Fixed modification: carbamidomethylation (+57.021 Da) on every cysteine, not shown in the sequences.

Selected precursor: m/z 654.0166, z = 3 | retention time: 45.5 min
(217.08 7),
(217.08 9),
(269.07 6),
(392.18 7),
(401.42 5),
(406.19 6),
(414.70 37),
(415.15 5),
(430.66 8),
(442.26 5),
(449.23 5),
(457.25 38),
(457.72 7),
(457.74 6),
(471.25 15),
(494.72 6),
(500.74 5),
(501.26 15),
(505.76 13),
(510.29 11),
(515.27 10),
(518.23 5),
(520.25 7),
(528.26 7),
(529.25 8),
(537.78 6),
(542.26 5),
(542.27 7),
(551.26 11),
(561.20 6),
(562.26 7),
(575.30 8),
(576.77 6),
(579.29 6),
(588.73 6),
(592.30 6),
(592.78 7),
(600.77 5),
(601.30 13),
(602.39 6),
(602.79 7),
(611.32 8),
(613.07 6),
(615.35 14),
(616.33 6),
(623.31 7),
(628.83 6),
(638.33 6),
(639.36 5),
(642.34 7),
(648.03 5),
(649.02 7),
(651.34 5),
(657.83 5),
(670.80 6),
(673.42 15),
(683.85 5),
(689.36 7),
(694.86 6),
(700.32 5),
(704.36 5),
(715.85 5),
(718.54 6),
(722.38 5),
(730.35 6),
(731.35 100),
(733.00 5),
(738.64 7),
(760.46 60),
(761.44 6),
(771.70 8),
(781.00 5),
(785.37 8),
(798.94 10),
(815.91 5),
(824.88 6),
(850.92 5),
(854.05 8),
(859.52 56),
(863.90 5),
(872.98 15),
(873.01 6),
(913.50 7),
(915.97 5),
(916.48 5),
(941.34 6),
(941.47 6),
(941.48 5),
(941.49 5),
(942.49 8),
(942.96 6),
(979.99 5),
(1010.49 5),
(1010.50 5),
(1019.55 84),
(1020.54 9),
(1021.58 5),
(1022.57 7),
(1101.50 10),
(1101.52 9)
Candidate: SEFRPNPICVSATQIIK (prob. 0.99)
Mods: only the fixed ones | Formula: C86H142N24O26S | Explained intensity: 48% | Backbone bonds with an ion: 12 of 16 | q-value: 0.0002 | From protein: TsaA-like domain-containing protein (NEF87_002522, A0ABY6HV55) | Location: 85-101 | Protein's organism: Candidatus Lokiarchaeum | Precursor neutral mass: 1959.028 Da
Assigned peaks: 217.08 b2, 406.19 b7-NH3(2+), 414.70 b7(2+), 471.25 b8(2+), 510.29 y9(2+), 515.27 int FRPN, 520.25 b4, 542.26 b9-H2O(2+), 551.26 b9(2+), 602.39 y5, 615.35 y11(2+), 673.42 y6, 730.35 b13(2+), 731.35 b6, 760.46 y7, 785.37 b14-H2O(2+), 798.94 y14(2+), 850.92 b15(2+), 859.52 y8, 941.48 b8, 1019.55 y9, 1101.52 b9

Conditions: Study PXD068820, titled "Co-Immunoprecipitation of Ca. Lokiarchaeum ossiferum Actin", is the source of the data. Organism(s): Candidatus Lokiarchaeum ossiferum. The proteins were cleaved with trypsin. These spectra were measured on timsTOF HT.